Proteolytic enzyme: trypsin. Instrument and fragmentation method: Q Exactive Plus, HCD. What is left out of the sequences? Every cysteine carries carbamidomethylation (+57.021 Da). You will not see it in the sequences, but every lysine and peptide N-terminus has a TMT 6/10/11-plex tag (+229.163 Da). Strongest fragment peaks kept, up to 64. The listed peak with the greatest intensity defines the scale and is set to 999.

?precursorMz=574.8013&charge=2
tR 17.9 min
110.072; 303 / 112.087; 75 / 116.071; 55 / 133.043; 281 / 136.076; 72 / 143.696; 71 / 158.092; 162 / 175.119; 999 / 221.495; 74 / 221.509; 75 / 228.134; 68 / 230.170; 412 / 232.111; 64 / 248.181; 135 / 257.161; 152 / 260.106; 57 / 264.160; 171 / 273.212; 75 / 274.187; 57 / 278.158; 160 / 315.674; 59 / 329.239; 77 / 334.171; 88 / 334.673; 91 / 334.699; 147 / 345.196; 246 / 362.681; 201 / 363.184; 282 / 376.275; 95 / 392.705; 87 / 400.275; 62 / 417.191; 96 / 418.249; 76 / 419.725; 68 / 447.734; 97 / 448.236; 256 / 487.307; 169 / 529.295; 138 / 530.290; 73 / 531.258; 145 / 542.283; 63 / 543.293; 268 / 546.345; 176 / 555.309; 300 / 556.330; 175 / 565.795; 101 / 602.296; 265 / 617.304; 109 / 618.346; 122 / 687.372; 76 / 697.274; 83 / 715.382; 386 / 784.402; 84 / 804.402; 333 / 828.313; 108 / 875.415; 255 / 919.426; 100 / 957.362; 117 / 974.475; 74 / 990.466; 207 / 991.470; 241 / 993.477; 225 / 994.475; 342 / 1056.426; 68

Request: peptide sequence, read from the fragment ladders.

The 2+ precursor ion, m/z 574.8013, has neutral mass 1147.588 Da.

Reading the y ions from the C-terminus, with water plus a proton (19.018) as the start:
y1 175.119: +156.101 = R
y2 274.187: +99.068 = V
y ion 804.402: +530.215 = an unassigned stretch
Last y ion to whole peptide (MH+): 344.19 = D with the terminal +229.16

b series, read from the N-terminus, beginning at a proton (1.007):
b1 345.196: +344.189 = D with the terminal +229.16
b ion 531.258: +186.062 = possibly W, or A + D, or E + G
b ion 602.296: +71.038 = A
b ion 715.382: +113.086 = L/I
b ion 875.415: +160.033 = C(+57.02)
b ion 974.475: +99.060 = V
Step from the last b ion to MH+ less water: 156.11 = R

Result: D[186.062 Da]ALCVR, incomplete where a mass is shown. I and L are not distinguished.

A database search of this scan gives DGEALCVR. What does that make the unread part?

186.062 = GE (calculated 186.064)
Whole peptide: calculated 1147.586 Da, measured 1147.588.

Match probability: 0.99
Annotated peaks: [(175.119, "y1+"), (274.187, "y2+"), (804.402, "y7+"), (345.196, "b1+"), (531.258, "b3+"), (602.296, "b4+"), (715.382, "b5+"), (875.415, "b6+"), (974.475, "b7+"), (158.092, "y1-NH3+"), (257.161, "y2-NH3+"), (417.191, "y3-NH3+"), (529.295, "y4-H2O+"), (565.795, "precursor-H2O++"), (112.087, "R-NH3 immonium"), (133.043, "C(cam) immonium"), (230.170, "cleaved tag")]